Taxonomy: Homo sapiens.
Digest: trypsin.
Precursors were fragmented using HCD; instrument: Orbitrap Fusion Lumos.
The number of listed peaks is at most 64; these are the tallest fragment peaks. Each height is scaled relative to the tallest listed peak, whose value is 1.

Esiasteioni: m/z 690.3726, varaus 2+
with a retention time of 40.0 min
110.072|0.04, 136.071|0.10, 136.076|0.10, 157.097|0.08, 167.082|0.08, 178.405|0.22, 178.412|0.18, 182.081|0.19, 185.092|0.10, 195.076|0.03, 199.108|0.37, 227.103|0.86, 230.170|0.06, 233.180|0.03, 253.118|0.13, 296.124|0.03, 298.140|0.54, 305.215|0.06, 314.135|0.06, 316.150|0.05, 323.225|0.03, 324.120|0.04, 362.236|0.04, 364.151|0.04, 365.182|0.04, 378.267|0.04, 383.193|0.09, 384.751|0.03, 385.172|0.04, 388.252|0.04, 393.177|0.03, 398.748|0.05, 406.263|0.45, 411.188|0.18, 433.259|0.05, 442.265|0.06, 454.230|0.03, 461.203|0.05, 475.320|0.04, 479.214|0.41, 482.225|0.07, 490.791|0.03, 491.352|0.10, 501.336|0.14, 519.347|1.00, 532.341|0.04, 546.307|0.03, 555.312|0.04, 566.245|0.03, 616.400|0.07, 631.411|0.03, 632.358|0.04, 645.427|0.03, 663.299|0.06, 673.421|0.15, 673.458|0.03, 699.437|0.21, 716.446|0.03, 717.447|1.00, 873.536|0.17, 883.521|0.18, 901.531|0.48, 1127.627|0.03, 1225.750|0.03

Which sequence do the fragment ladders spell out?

The neutral mass calculated from the precursor m/z 690.3726 and charge 2+ is 1378.731 Da.

y ladder (C-terminus first), start = water + proton (19.018):
y1 182.081: +163.063 = Y
y2 253.118: +71.037 = A
y4 479.214: +226.096 = tentatively E + P, order unknown
y5 566.245: +87.031 = S
y6 663.299: +97.054 = P
Beyond the last y ion, up to the whole peptide (MH+): 716.44 = a gap that this step does not resolve

b ions in order from the N-terminus, measured from a proton (1.007):
b1 406.263: +405.256 = T with the terminal +304.21
b2 519.347: +113.084 = L/I
b3 616.400: +97.053 = P
b4 717.447: +101.047 = T
b6 901.531: +184.084 = tentatively P + S, order unknown
b8 1127.627: +226.096 = tentatively E + P, order unknown
Last b -> MH+ - H2O (whole peptide): 234.10 = tentatively A + Y, or F + S, or H + P, order unknown

Partial sequence: [+304.2071]-TLPTPS{226.096}AY. Any L could be I.

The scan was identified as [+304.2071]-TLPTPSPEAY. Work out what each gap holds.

226.096 = PE (calculated 226.095)
The whole peptide comes to 1378.730 Da, against 1378.731 measured.

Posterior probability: 99%
Ion assignments: 717.45 -> b4 | 519.35 -> b2 | 227.10 -> int PE | 298.14 -> int PEA | 901.53 -> b6 | 406.26 -> b1 | 479.21 -> y4 | 199.11 -> int PT | 699.44 -> b4-H2O | 182.08 -> y1 | 411.19 -> int PSPE | 883.52 -> b6-H2O | 873.54 -> a6 | 501.34 -> b2-H2O | 253.12 -> y2 | 185.09 -> int PS | 491.35 -> a2 | 136.08 -> imm. Y | 383.19 -> int PTPS | 167.08 -> int PS-H2O | 157.10 -> int PS-CO | 616.40 -> b3 | 482.23 -> int PSPEA | 663.30 -> y6 | 305.22 -> cleaved tag | 314.14 -> int SPE | 461.20 -> y4-H2O | 385.17 -> int SPEA | 364.15 -> y3-H2O | 378.27 -> a1 | 566.25 -> y5 | 1127.63 -> b8 | 296.12 -> int SPE-H2O